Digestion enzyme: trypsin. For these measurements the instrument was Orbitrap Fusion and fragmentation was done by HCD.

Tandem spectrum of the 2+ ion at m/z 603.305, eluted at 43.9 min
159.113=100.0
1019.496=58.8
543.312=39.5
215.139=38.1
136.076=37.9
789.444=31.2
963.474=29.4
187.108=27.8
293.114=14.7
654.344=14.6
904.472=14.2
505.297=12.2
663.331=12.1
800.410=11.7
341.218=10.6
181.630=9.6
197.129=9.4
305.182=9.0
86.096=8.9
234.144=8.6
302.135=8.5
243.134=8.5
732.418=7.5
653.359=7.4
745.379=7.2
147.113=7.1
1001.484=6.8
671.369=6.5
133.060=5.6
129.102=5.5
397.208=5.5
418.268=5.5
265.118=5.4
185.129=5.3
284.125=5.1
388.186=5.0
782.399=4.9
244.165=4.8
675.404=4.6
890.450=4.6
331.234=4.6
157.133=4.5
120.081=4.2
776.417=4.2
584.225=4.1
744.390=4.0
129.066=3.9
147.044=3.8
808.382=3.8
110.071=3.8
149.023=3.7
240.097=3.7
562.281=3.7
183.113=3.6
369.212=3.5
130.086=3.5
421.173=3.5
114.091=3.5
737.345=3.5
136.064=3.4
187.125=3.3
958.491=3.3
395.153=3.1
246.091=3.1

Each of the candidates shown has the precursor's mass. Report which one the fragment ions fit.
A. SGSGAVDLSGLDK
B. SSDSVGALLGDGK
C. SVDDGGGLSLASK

C (SVDDGGGLSLASK). Matches among the b and y ions: 1 for A, 1 for B and 12 for C.

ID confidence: 0.99
Fragment matches: Imm-L/I at 86.096, y1-H2O at 129.102, y1-NH3 at 130.086, y1 at 147.113, int LA-CO at 157.133, a2 at 159.113, int LA at 185.129, b2 at 187.108, y2 at 234.144, b3-H2O at 284.125, b3 at 302.135, y3 at 305.182, y4 at 418.268, y5 at 505.297, y7 at 675.404, y8 at 732.418, y9 at 789.444, y10 at 904.472, y11-H2O at 1001.484, y11 at 1019.496